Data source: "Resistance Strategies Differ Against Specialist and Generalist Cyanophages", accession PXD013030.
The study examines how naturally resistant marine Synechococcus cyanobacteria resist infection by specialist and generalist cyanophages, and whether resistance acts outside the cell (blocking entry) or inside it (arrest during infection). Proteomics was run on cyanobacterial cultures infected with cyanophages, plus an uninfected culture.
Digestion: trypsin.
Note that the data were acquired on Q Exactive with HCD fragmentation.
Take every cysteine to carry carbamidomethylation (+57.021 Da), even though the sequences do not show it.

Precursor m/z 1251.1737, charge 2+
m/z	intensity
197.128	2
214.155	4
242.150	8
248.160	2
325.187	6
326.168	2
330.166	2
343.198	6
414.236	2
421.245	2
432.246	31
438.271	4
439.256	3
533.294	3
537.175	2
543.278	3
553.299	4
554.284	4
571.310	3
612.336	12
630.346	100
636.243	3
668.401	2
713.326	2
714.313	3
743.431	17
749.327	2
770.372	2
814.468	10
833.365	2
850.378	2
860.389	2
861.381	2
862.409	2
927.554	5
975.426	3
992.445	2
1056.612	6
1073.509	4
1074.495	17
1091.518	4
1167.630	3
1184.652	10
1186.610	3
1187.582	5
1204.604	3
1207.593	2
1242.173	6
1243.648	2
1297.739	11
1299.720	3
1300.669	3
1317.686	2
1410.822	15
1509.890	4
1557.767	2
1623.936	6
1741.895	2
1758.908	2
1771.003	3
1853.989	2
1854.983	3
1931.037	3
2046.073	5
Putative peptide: QLTIDCFNVLLQELAIPTPSTK (0.99)
Elemental formula: C112H185N27O35S | Precursor mass error: +3.3 ppm | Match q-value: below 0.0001 | Stretches of unproven order: Q1-L2, Q12-E13, P19-S20, T21-K22
Ions assigned: a2 (214.155) | b2 (242.150) | y2 (248.160) | b3-H2O (325.187) | b3-NH3 (326.168) | internal-TID (330.166) | b3 (343.198) | y4-H2O (414.236) | y4 (432.246) | b4-H2O (438.271) | b4-NH3 (439.256) | y5 (533.294) | internal-DCFN (537.175) | b5-H2O (553.299) | b5-NH3 (554.284) | b5 (571.310) | y6-H2O (612.336) | y6 (630.346) | b6-H2O (713.326) | b6-NH3 (714.313) | y7 (743.431) | y8 (814.468) | b7-NH3 (861.381) | y9 (927.554) | b8-NH3 (975.426) | b8 (992.445) | b9-H2O (1073.509) | b9-NH3 (1074.495) | b9 (1091.518) | y11-NH3 (1167.630) | y11 (1184.652) | b10-NH3 (1187.582) | b10 (1204.604) | parent-H2O 2+ (1242.173) | y12 (1297.739) | b11-NH3 (1300.669) | b11 (1317.686) | y13 (1410.822) | y14 (1509.890) | b13-NH3 (1557.767) | y15 (1623.936) | b15-NH3 (1741.895) | b15 (1758.908) | y16 (1771.003) | b16-H2O (1853.989) | b16-NH3 (1854.983) | y17 (1931.037) | y18 (2046.073)